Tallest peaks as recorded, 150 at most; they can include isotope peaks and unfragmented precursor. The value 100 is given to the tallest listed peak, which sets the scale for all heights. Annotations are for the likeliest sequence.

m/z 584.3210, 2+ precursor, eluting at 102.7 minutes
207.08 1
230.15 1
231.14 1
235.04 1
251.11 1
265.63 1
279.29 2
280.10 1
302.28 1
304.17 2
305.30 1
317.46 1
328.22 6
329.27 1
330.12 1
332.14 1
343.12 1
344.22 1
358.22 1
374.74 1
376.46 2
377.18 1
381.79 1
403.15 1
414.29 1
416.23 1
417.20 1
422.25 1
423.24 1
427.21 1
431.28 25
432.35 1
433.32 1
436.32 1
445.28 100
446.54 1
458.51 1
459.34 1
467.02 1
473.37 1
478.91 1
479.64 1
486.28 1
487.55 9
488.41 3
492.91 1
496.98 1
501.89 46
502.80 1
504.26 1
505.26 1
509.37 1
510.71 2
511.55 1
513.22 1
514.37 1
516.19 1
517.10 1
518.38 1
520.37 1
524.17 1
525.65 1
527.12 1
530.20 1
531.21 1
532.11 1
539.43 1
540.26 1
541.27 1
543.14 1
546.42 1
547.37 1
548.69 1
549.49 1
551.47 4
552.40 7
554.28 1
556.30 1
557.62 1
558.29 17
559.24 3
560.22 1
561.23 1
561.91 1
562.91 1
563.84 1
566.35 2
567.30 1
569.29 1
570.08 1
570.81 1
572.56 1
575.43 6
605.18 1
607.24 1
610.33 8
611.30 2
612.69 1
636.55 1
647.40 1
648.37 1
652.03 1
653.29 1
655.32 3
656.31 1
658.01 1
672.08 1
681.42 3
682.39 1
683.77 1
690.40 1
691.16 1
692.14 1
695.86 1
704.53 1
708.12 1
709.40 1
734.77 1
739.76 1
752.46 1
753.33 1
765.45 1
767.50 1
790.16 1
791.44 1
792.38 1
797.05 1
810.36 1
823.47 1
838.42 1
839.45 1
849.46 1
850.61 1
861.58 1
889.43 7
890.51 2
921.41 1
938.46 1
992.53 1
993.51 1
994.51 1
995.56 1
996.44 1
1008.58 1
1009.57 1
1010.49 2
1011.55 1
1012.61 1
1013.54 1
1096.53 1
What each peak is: 279.29: y2 +IF, 610.33: y5 +PPH, 681.42: y6 +A, 558.29: b3 +(+229.16)-QEA, 655.32: b4 +P, 889.43: b6 +PH, 445.28: b6 2+, 501.89: b7 2+ +I, 575.43: p-H2O 2+, 559.24: b3 isotope, 611.30: y5 isotope, 656.31: b4 isotope, 682.39: y6 isotope, 890.51: b6 isotope
Best match: (+229.16)-QEAPPHIF [0.99]
Elemental formula: C52[13C]4H83N12[15N]O14 | Explained intensity: 63% | Cleavages seen: 5 of 7 | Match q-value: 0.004 | Peptide ends: one end was not made by the enzyme

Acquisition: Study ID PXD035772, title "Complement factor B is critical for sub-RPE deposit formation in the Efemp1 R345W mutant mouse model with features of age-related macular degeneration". Sample: Mus musculus. The peptides come from proteins digested with trypsin. For these measurements the instrument was Orbitrap Fusion Lumos and fragmentation was done by CID. Fragment m/z values are accurate only to about 0.5.